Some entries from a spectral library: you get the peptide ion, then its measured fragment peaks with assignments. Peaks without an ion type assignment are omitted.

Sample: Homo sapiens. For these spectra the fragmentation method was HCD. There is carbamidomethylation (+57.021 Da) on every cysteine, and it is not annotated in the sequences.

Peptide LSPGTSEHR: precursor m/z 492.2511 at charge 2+
- 110.072 <3> "imm H"
- 127.087 <6> "int(PG-CO)"
- 155.082 <18> "int(PG)"
- 173.129 <17> "a2+"
- 175.120 <29> "y1+"
- 201.125 <9> "b2+"
- 238.120 <3> "int(PGT-H2O)"
- 256.130 <8> "int(PGT)"
- 294.169 <4> "y2-H2O+"
- 306.150 <24> "y5-H2O++"
- 312.179 <50> "y2+"
- 315.155 <5> "y5++"
- 334.661 <7> "y6-H2O++"
- 343.666 <7> "y6++"
- 383.187 <46> "y7-H2O++"
- 392.193 <100> "y7++"
- 426.704 <3> "y8-H2O++"
- 435.709 <8> "y8++"
- 441.223 <9> "y3+"
- 472.207 <4> "int(PGTSE)"
- 528.255 <30> "y4+"
- 609.266 <6> "int(PGTSEH)"
- 611.294 <4> "y5-H2O+"
- 629.303 <39> "y5+"
- 668.314 <19> "y6-H2O+"
- 686.325 <98> "y6+"
- 765.367 <4> "y7-H2O+"
- 766.356 <3> "y7-NH3+"
- 783.378 <50> "y7+"
- 870.414 <3> "y8+"
P(correct): 99%

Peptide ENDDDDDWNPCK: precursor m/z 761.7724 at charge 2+
- 129.102 <4> "y1-H2O+"
- 130.087 <3> "y1-NH3+"
- 147.113 <8> "y1+"
- 159.092 <4> "imm W"
- 226.083 <21> "b2-H2O+"
- 230.096 <3> "int(PC-CO)"
- 231.061 <4> "int(DD)"
- 244.092 <3> "b2+"
- 258.091 <20> "int(PC)"
- 307.143 <18> "y2+"
- 341.109 <13> "b3-H2O+"
- 346.089 <4> "int(DDD)"
- 386.185 <3> "y3-H2O+"
- 404.196 <100> "y3+"
- 456.136 <9> "b4-H2O+"
- 518.240 <21> "y4+"
- 686.198 <3> "b6-H2O+"
- 704.320 <17> "y5+"
- 819.346 <11> "y6+"
- 934.368 <12> "y7+"
- 1049.398 <8> "y8+"
- 1164.421 <8> "y9+"
- 1279.442 <15> "y10+"
P(correct): 99%

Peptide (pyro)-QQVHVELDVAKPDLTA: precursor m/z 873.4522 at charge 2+
- 110.072 <24> "imm H"
- 200.138 <7> "int(AK)"
- 213.086 <41> "int(PD)"
- 215.139 <13> "int(LT)"
- 326.171 <33> "int(PDL)"
- 399.222 <7> "y8-NH3++"
- 427.219 <30> "int(PDLT)"
- 448.231 <29> "a4+"
- 454.265 <9> "int(KPDL)"
- 476.225 <100> "b4+"
- 516.268 <60> "y5+"
- 575.294 <48> "b5+"
- 644.362 <20> "y6+"
- 704.335 <51> "b6+"
- 715.394 <14> "y7+"
- 721.868 <16> "b13++"
- 817.413 <27> "b7+"
- 864.455 <16> "precursor-H2O++"
- 932.446 <64> "b8+"
- 1031.515 <42> "b9+"
- 1102.546 <52> "b10+"
- 1171.611 <25> "y11+"
- 1230.638 <31> "b11+"
- 1270.696 <8> "y12+"
P(correct): 99%